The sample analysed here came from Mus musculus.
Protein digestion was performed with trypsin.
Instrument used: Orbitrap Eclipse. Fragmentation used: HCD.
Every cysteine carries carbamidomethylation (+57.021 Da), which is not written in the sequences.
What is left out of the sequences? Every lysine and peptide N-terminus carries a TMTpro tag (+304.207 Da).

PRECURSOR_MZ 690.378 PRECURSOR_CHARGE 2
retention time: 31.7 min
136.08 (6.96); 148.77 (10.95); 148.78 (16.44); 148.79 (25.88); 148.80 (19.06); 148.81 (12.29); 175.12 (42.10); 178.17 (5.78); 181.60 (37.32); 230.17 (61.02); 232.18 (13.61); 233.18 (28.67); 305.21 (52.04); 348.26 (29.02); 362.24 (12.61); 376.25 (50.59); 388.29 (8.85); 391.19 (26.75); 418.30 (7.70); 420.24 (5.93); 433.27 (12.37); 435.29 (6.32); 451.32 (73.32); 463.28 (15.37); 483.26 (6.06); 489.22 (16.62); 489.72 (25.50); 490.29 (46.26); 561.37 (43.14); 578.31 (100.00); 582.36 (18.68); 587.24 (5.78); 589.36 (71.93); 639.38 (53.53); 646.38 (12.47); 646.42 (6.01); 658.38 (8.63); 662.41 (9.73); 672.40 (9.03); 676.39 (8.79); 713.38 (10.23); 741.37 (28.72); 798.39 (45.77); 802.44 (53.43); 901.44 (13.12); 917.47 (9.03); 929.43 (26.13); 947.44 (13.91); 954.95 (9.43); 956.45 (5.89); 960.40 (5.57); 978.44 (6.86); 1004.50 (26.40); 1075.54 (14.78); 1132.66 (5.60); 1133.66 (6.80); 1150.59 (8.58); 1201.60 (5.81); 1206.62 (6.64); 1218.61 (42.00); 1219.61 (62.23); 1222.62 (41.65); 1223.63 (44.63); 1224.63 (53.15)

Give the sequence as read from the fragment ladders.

Precursor neutral mass is 1378.741 Da (m/z 690.378, charge state 2+).

The y series goes from the C-terminus, and its starting value is water plus a proton (19.018):
y1 451.32: +432.30 = K(+304.21)
y2 582.36: +131.04 = M
y3 639.38: +57.02 = G
y4 802.44: +163.06 = Y
y5 917.47: +115.03 = D
y6 1004.50: +87.03 = S
Step from the final y ion to the whole peptide (MH+): 375.25 = A with the terminal +304.21

b series, read from the N-terminus, starting from a proton (1.007):
b1 376.25: +375.24 = A with the terminal +304.21
b2 463.28: +87.03 = S
b3 578.31: +115.03 = D
b4 741.37: +163.06 = Y
b5 798.39: +57.02 = G
b6 929.43: +131.04 = M
Last b -> MH+ - H2O (whole peptide): 432.31 = K(+304.21)

Result: ASDYGMK, 1378.741 Da (calculated).

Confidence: 0.99
Peak annotations:
451.32: y1 +K
582.36: y2 +M
639.38: y3 +G
802.44: y4 +Y
917.47: y5 +D
1004.50: y6 +S
376.25: b1 +A
463.28: b2 +S
578.31: b3 +D
741.37: b4 +Y
798.39: b5 +G
929.43: b6 +M
348.26: a1
435.29: a2
713.38: a4
901.44: a6
136.08: imm. Y
305.21: tag ion